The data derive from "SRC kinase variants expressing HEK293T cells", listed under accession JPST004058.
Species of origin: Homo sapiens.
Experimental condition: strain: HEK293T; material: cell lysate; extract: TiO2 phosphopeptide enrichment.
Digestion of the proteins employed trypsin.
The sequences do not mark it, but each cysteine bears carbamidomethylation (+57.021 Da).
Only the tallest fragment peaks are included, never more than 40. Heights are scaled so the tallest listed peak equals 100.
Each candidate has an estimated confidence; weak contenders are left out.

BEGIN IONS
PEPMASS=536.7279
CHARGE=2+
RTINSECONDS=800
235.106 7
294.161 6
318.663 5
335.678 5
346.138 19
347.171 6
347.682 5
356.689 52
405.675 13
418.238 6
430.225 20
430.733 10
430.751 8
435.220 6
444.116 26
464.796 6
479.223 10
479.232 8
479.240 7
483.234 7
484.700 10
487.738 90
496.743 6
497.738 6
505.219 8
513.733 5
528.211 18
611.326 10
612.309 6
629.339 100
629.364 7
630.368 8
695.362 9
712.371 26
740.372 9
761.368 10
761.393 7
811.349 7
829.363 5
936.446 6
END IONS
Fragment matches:
418.238  y3+ +RDK
629.339  y5+ +PN
405.675  y6++ +T[+79.9663]
479.223  y7++ +F
444.116  b3+ +DFT[+79.9663]
611.326  y5-H2O+
612.309  y5-NH3+
712.371  y6-H3PO4+
356.689  y6-H3PO4++
430.225  y7-H3PO4++
346.138  b3-H3PO4+
235.106  a2+
487.738  prec-H3PO4++
528.211  prec-NH3++
483.234  int(PNRD)
First choice: DFT[+79.9663]PNRDK
Match probability: 99%
Mods: phosphorylation on T3 | Calculated mass: 1071.4386 Da | Precursor error: +2.4 ppm | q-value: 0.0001 | From protein: E3 ubiquitin-protein ligase RBBP6 (RBBP6, Q7Z6E9) | Location: 1466-1473 | Residues the ladder does not order: P4-N5, R6-K8